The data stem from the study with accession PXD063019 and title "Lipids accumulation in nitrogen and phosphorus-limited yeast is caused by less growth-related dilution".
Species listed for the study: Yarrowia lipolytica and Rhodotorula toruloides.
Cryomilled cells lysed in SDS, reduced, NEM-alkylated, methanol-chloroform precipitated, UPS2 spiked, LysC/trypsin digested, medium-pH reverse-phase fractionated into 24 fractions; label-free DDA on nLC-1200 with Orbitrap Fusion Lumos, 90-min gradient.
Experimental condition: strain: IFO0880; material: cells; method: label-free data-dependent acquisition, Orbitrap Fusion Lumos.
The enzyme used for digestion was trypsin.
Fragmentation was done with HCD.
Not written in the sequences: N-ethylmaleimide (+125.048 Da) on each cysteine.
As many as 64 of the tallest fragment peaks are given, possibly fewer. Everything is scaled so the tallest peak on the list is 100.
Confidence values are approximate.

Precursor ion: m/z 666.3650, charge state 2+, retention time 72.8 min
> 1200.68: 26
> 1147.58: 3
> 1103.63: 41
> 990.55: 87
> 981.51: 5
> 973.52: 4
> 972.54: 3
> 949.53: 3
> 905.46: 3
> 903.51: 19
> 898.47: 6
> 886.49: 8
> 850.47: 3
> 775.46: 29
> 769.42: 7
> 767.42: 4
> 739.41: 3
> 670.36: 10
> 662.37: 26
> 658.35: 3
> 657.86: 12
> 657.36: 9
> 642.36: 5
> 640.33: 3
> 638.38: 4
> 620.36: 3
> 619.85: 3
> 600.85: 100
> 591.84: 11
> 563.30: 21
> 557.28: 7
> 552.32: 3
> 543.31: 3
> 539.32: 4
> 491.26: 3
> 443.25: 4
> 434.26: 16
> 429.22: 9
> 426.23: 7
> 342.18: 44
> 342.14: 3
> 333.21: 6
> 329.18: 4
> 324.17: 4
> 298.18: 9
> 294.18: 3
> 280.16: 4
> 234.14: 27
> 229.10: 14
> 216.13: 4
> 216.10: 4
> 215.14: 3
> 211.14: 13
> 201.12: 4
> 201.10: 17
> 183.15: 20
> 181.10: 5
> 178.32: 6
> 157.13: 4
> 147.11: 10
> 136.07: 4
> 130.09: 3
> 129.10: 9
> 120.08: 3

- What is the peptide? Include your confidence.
  MPLSQLVETVSK (almost certain)

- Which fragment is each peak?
  - 129.10: y1-H2O
- 130.09: y1-NH3
- 147.11: y1
- 183.15: internal PL-CO
- 201.10: a2
- 201.12: internal LS
- 211.14: internal PL
- 216.10: internal SQ
- 216.13: y2-H2O
- 229.10: b2
- 234.14: y2
- 280.16: internal PLS-H2O
- 298.18: internal PLS
- 324.17: b3-H2O
- 329.18: internal LSQ
- 333.21: y3
- 342.18: b3
- 426.23: internal PLSQ
- 429.22: b4
- 434.26: y4
- 443.25: y8-H2O(2+)
- 543.31: y10-H2O(2+)
- 552.32: y10(2+)
- 557.28: b5
- 563.30: y5
- 591.84: y11-H2O(2+)
- 600.85: y11(2+)
- 642.36: a6
- 657.36: precursor-H2O(2+)
- 657.86: precursor-NH3(2+)
- 662.37: y6
- 670.36: b6
- 769.42: b7
- 775.46: y7
- 886.49: y8-NH3
- 898.47: b8
- 903.51: y8
- 972.54: y9-H2O
- 973.52: y9-NH3
- 981.51: b9-H2O
- 990.55: y9
- 1103.63: y10
- 1200.68: y11

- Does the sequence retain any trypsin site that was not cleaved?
  No missed sites.

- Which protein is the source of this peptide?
  Ubiquitin-activating enzyme E1 1 (Rt10032_c19g6147, A0A511KP31, Rhodotorula toruloides), residues 977 to 988; the same sequence is also encoded elsewhere (other genes: 2).

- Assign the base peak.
  Assignment for m/z 600.85: y11(2+), i.e. the last 11 residues (PLSQLVETVSK), charge 2+.